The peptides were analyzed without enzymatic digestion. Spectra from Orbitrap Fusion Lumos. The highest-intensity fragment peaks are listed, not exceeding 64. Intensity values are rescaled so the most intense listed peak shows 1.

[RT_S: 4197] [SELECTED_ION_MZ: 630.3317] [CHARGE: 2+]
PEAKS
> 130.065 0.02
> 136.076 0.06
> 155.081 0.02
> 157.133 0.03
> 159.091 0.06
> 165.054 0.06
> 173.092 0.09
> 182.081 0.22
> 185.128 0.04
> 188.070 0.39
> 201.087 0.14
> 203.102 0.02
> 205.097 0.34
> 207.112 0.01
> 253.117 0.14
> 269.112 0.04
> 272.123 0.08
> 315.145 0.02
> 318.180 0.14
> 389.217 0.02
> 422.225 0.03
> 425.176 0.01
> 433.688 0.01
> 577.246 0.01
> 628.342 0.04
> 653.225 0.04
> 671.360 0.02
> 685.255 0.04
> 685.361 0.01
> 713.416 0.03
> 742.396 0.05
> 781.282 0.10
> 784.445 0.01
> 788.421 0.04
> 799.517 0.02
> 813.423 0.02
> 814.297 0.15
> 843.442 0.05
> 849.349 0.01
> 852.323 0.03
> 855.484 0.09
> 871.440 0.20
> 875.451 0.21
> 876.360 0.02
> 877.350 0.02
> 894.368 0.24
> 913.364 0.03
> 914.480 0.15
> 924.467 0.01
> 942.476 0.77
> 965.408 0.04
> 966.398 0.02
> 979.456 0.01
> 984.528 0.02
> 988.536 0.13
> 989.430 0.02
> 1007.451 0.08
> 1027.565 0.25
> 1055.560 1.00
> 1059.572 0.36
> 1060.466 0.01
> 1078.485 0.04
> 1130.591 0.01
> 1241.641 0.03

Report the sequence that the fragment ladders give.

The precursor's neutral mass is 1258.649 Da, given m/z 630.3317 and charge 2+.

The y series is read from the C-terminus and starts from water plus a proton (19.018):
y1 205.097: +186.079 = W
y2 318.180: +113.083 = L/I
y3 389.217: +71.037 = A
y ion 788.421: +399.204 = an open gap
y ion 875.451: +87.030 = S
y ion 988.536: +113.085 = L/I
y ion 1059.572: +71.036 = A
How far from the last y ion to MH+? 200.08 = a gap that may be A + E (this step gives no order)

b series read N-terminus first; origin at a proton (1.007):
b2 201.087: +200.080 = a gap that may be A + E, or C + P (this step gives no order)
b3 272.123: +71.036 = A
b ion 628.342: +356.219 = an open gap
b ion 685.361: +57.019 = G
b ion 871.440: +186.079 = W
b ion 942.476: +71.036 = A
b ion 1055.560: +113.084 = L/I
From the final b ion to the whole peptide (MH+ minus water): 186.09 = W

The complement of y 788.421 lies 156.10 from b 628.342: R

Reading, N- to C-terminus: [200.080]ALSRGWALW (unresolved stretches are given as masses). L is written for L/I.

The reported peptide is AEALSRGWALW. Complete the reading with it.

200.080 Da is AE, whose residues add up to 200.080.
Calculated mass 1258.646 Da; observed 1258.649 Da.

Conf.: very strong, 99%
Matched peaks:
  157.133 internal AL-CO
  159.091 W immonium
  173.092 a(2)
  185.128 internal AL
  201.087 b(2)
  205.097 y(1)
  272.123 b(3)
  315.145 internal GWA
  318.180 y(2)
  389.217 y(3)
  628.342 b(6)
  685.361 b(7)
  788.421 y(6)
  843.442 a(8)
  871.440 b(8)
  875.451 y(7)
  914.480 a(9)
  924.467 b(9)-H2O
  942.476 b(9)
  988.536 y(8)
  1027.565 a(10)
  1055.560 b(10)
  1059.572 y(9)